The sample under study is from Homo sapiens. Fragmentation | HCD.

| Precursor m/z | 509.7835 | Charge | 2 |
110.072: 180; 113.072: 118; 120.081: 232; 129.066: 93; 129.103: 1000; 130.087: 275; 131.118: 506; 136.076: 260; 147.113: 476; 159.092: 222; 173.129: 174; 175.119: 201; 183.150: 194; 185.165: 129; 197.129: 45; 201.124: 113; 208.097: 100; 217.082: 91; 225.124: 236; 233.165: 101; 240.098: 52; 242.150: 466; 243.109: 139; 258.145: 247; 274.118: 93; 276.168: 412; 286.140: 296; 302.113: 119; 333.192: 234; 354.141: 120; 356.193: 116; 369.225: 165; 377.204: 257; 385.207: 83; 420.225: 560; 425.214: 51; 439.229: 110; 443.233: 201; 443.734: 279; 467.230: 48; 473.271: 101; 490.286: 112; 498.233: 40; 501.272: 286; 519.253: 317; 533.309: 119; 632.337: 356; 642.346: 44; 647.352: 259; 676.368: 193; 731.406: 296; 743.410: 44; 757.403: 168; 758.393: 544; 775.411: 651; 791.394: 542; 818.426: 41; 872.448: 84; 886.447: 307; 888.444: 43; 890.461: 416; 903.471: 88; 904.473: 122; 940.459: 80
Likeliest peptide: KVDWLTEK
Conf.: 0.90
Other contenders: none
Calculated mass: 1017.5495 Da; Explained intensity: 30%; Bonds covered: 7 of 7; Neutral mass: 1017.552 Da; Order not shown by the fragments: none
Identified fragments:
110.072: 180 [none]; 113.072: 118 [none]; 120.081: 232 [none]; 129.066: 93 [none]; 129.103: 1000 [y1-H2O]; 130.087: 275 [y1-NH3]; 131.118: 506 [none]; 136.076: 260 [none]; 147.113: 476 [y1]; 159.092: 222 [Imm-W]; 173.129: 174 [none]; 175.119: 201 [none]; 183.150: 194 [none]; 185.165: 129 [none]; 197.129: 45 [none]; 201.124: 113 [none]; 208.097: 100 [none]; 217.082: 91 [none]; 225.124: 236 [none]; 233.165: 101 [none]; 240.098: 52 [none]; 242.150: 466 [none]; 243.109: 139 [none]; 258.145: 247 [y2-H2O]; 274.118: 93 [none]; 276.168: 412 [none]; 286.140: 296 [none]; 302.113: 119 [none]; 333.192: 234 [none]; 354.141: 120 [none]; 356.193: 116 [none]; 369.225: 165 [none]; 377.204: 257 [y3]; 385.207: 83 [none]; 420.225: 560 [none]; 425.214: 51 [none]; 439.229: 110 [none]; 443.233: 201 [none]; 443.734: 279 [none]; 467.230: 48 [none]; 473.271: 101 [none]; 490.286: 112 [y4]; 498.233: 40 [none]; 501.272: 286 [p-NH3++]; 519.253: 317 [none]; 533.309: 119 [none]; 632.337: 356 [none]; 642.346: 44 [none]; 647.352: 259 [none]; 676.368: 193 [y5]; 731.406: 296 [none]; 743.410: 44 [b6]; 757.403: 168 [none]; 758.393: 544 [none]; 775.411: 651 [none]; 791.394: 542 [y6]; 818.426: 41 [none]; 872.448: 84 [b7]; 886.447: 307 [none]; 888.444: 43 [none]; 890.461: 416 [y7]; 903.471: 88 [none]; 904.473: 122 [none]; 940.459: 80 [none]